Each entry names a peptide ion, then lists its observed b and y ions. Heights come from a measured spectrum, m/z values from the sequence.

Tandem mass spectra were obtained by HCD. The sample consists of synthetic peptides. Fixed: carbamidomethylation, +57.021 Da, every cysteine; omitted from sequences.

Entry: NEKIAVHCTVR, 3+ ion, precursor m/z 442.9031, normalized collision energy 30
175.119	130	y1
268.136	20	y4^2
274.187	30	y2
336.666	819	y5^2
372.188	40	b3
375.235	220	y3
386.200	250	y6^2
421.719	819	y7^2
478.261	759	y8^2
485.272	20	b4
535.266	999	y4
542.308	30	y9^2
556.309	10	b5
606.830	60	y10^2
655.377	20	b6
672.325	569	y5
771.393	170	y6
842.430	170	y7
955.514	60	y8

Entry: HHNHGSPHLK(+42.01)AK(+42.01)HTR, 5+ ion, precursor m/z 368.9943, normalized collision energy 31
138.066	110	b2^2
175.119	370	y1
195.088	110	b3^2
263.617	110	b4^2
275.125	519	b2
276.167	999	y2
335.644	260	b6^2
358.877	200	y8^3
384.170	90	b7^2
389.168	80	b3
391.228	120	y9^3
412.741	500	y6^2
413.226	759	y3
452.700	240	b8^2
469.283	250	y7^2
537.812	340	y8^2
583.331	360	y4
586.338	70	y9^2
654.368	839	y5
670.280	70	b6
767.333	90	b7
824.474	400	y6
937.558	180	y7

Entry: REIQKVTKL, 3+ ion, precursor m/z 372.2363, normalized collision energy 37
132.102	210	y1
260.197	300	y2
286.151	999	b2
361.245	160	y3
377.732	90	b6^2
399.235	579	b3
460.313	60	y4
527.294	480	b4
588.408	30	y5
655.389	340	b5
754.457	30	b6

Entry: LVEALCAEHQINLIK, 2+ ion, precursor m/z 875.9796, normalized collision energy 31
147.113	443	y1
213.160	999	b2
260.197	341	y2
342.202	619	b3
373.281	164	y3
413.239	759	b4
487.324	253	y4
526.324	177	b5
576.279	76	b10^2
600.408	152	y5
613.322	177	y10^2
632.821	51	b11^2
669.864	202	y11^2
686.354	76	b6
689.843	101	b12^2
705.382	202	y12^2
728.466	164	y6
746.385	126	b13^2
769.903	392	y13^2
819.438	101	y14^2
865.525	379	y7
886.434	51	b8
994.568	202	y8
1023.493	152	b9
1065.605	367	y9
1151.551	240	b10
1225.636	708	y10
1264.635	202	b11
1338.720	240	y11
1378.678	228	b12
1409.757	215	y12
1491.762	240	b13
1538.800	177	y13
1604.846	63	b14

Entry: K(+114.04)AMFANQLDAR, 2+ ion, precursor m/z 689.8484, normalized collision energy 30
175.119	70	y1
246.156	440	y2
314.182	270	b2
361.183	90	y3
445.223	370	b3
474.267	80	y4
533.261	20	y9^2
592.291	140	b4
602.326	90	y5
663.328	70	b5
716.369	250	y6
777.371	20	b6
787.406	519	y7
905.430	30	b7
934.474	649	y8
1018.514	20	b8
1065.515	999	y9
1133.541	50	b9
1136.552	320	y10

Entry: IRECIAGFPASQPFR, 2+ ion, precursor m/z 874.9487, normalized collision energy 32
175.119	699	y1
270.192	300	b2
399.235	200	b3
419.240	500	y3
547.299	100	y4
559.266	100	b4
672.350	100	b5
743.387	200	b6
800.408	200	b7
802.421	999	y7
818.407	200	y14^2
947.477	799	b8
949.489	200	y8
1006.510	699	y9
1077.548	999	y10
1115.567	200	b10
1190.632	300	y11
1202.599	200	b11
1330.657	699	b12
1350.662	300	y12
1479.705	599	y13
1574.778	200	b14

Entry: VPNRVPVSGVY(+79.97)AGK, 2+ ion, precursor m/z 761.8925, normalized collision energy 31
147.113	260	y1
197.128	60	b2
204.134	539	y2
275.171	500	y3
425.251	10	b8^2
453.761	150	b9^2
467.272	450	b4
503.296	150	b10^2
518.201	649	y4
566.341	819	b5
606.810	120	y11^2
617.269	80	y5
624.810	310	b11^2
660.329	130	b12^2
663.394	130	b6
663.832	350	y12^2
674.291	260	y6
688.840	110	b13^2
712.358	999	y13^2
761.323	689	y7
849.494	220	b8
860.391	60	y8
906.516	230	b9
957.444	899	y9
1005.584	539	b10
1056.513	130	y10
1212.614	40	y11
1248.614	230	b11
1319.651	220	b12
1326.657	70	y12
1376.672	210	b13
1423.709	20	y13

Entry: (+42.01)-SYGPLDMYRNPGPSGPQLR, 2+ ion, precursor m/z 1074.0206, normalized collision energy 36
175.119	330	y1
288.203	50	y2
293.113	50	b2
350.135	250	b3
447.187	60	b4
454.751	10	y9^2
513.314	80	y4
560.271	30	b5
570.336	80	y5
589.823	30	y11^2
620.277	10	b10^2
671.355	50	y12^2
675.298	30	b6
736.875	999	y13^2
754.421	120	y7
794.388	80	y14^2
806.339	30	b7
811.442	80	y8
899.457	40	y16^2
908.495	569	y9
927.968	50	y17^2
930.423	10	b17^2
1009.499	40	y18^2
1022.538	210	y10
1125.503	90	b9
1239.546	110	b10
1393.620	30	b12
1577.705	10	b14
1634.727	20	b15

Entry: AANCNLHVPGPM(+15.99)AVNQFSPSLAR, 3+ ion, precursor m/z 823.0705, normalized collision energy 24
175.119	100	y1
510.267	100	y9^2
543.325	466	y5
559.801	67	y10^2
630.357	599	y6
639.790	400	b12^2
675.308	766	b13^2
717.364	166	y13^2
724.842	366	b14^2
777.425	866	y7
781.341	133	b7
781.864	100	b15^2
794.401	599	y15^2
845.893	266	b16^2
880.409	533	b8
905.484	433	y8
912.465	67	y17^2
919.427	200	b17^2
962.943	100	b18^2
1019.527	999	y9
1034.484	166	b10
1106.043	133	y20^2
1118.595	133	y10
1189.632	67	y11
1278.572	100	b12
1349.609	67	b13

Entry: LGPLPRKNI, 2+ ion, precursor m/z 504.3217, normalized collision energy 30
132.102	30	y1
171.113	70	b2
246.145	30	y2
268.166	130	b3
314.200	20	y5^2
381.250	20	b4
419.269	629	y7^2
438.774	70	b8^2
447.780	999	y8^2
627.394	619	y5
740.478	60	y6
762.498	40	b7
837.531	140	y7
894.552	140	y8

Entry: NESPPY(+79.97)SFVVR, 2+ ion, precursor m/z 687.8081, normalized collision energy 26
175.119	20	y1
244.093	160	b2
274.187	10	y2
331.125	60	b3
474.223	40	y7^2
522.749	999	y8^2
566.265	160	y9^2
947.439	100	y7
1044.491	280	y8
1131.523	90	y9

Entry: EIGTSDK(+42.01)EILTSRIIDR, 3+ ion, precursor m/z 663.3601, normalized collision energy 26
175.119	30	y1
243.134	60	b2
430.751	80	y7^2
487.293	70	y8^2
543.835	80	y9^2
608.356	100	y10^2
693.409	140	y11^2
750.923	280	y12^2
794.439	679	y13^2
844.963	120	y14^2
873.473	999	y15^2